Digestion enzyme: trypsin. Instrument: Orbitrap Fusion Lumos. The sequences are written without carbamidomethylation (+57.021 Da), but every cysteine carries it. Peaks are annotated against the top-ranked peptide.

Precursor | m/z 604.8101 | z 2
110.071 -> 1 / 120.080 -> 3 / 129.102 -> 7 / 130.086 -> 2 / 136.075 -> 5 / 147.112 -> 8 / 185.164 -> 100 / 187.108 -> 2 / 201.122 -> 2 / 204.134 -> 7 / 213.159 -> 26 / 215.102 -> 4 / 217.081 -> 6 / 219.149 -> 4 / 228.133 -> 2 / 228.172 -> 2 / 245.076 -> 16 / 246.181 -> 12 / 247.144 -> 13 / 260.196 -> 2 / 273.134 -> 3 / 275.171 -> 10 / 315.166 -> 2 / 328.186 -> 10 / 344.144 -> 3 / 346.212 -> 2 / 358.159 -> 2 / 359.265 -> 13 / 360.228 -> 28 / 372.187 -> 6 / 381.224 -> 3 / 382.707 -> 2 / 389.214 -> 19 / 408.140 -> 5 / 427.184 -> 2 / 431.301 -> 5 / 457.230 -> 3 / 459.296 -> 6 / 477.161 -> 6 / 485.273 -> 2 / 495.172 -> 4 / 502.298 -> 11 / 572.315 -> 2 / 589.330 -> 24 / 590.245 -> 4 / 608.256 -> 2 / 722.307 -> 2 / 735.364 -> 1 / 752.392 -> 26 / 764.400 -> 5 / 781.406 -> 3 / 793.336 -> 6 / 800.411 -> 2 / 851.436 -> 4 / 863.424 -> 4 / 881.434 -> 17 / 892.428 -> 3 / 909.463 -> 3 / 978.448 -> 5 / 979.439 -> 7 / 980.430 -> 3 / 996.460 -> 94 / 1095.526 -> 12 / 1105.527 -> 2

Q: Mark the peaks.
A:
129.102  y1-H2O
130.086  y1-NH3
136.075  imm(Y)
147.112  y1
185.164  a2
187.108  y2-NH3
201.122  int. SL
204.134  y2
213.159  b2
215.102  int. VD
217.081  int. DE-CO
228.133  int. LN
245.076  int. DE
275.171  y3
315.166  int. SLN
328.186  b3
344.144  int. VDE
372.187  y4-NH3
389.214  y4
408.140  int. DEY
457.230  b4
485.273  y5-NH3
495.172  int. DEYS
502.298  y5
589.330  y6
735.364  y7-NH3
752.392  y7
863.424  y8-H2O
881.434  y8
978.448  y9-H2O
979.439  y9-NH3
996.460  y9
1095.526  y10

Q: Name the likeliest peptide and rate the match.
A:
1. LVDEYSLNAGK 99%